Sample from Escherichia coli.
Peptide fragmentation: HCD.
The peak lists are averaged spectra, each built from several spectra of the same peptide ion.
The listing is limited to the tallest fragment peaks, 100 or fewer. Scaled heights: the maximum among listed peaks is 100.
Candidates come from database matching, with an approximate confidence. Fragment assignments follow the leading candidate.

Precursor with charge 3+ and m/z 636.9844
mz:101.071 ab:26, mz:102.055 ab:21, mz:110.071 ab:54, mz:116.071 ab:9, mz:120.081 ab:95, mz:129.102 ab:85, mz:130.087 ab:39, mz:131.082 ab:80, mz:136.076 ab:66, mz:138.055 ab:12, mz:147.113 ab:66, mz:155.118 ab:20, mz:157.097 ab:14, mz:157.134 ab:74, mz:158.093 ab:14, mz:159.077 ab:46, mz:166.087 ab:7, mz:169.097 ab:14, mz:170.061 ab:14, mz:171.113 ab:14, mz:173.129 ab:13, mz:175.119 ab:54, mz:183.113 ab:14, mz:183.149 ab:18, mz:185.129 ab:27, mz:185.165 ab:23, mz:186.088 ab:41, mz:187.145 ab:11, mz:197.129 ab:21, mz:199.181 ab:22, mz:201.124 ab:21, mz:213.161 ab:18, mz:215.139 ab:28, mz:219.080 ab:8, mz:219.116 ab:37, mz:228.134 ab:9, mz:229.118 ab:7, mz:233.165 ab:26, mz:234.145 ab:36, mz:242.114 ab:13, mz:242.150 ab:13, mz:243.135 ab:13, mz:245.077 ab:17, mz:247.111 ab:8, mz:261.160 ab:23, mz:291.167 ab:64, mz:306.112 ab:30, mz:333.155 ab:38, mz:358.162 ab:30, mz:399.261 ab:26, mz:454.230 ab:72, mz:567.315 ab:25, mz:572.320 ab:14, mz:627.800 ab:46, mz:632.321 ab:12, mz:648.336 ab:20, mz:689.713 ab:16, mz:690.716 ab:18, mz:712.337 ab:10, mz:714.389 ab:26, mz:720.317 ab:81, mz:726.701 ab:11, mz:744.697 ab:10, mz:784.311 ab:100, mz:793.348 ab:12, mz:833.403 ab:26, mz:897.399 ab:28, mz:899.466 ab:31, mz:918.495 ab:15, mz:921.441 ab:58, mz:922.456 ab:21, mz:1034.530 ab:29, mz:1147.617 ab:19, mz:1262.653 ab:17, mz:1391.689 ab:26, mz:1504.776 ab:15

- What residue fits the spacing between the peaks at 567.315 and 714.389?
  It works out to 147.074, which fits phenylalanine (F) (residue mass 147.068).

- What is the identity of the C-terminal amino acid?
  K (lysine).

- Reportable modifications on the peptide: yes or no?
  Yes. To report: oxidation on M3 and a sodium ion in place of a proton on D7.

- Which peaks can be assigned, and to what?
  y1 +K: 147.113
y2 +S: 234.145
y3 +G: 291.167
y4 +Y: 454.230
y5 +L: 567.315
y6 +F: 714.389
y8 +GQ: 899.466
y11 +D(na)LI: 1262.653
y12 +E: 1391.689
y13 +L: 1504.776
b2 +SA: 159.077
b3 +M(ox): 306.112
b7: 784.311
b8 +L: 897.399
y1-18: 129.102
y1-17: 130.087
b3-64: 242.114
b7-64: 720.317
b8-64: 833.403
a2: 131.082
int(GQF): 333.155
immonium Q: 101.071
immonium E: 102.055
immonium F: 120.081
immonium Y: 136.076

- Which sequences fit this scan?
  1) SAM(ox)VLEDLIGQFLYGSK with a sodium ion in place of a proton (+21.982 Da) (unlocalised)	confident

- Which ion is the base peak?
  You are looking at b7 at m/z 784.311, which corresponds to the first 7 residues (SAMVLED), charge 1+.

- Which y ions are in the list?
  y1, y2, y3, y4, y5, y6, y8, y11, y12 and y13.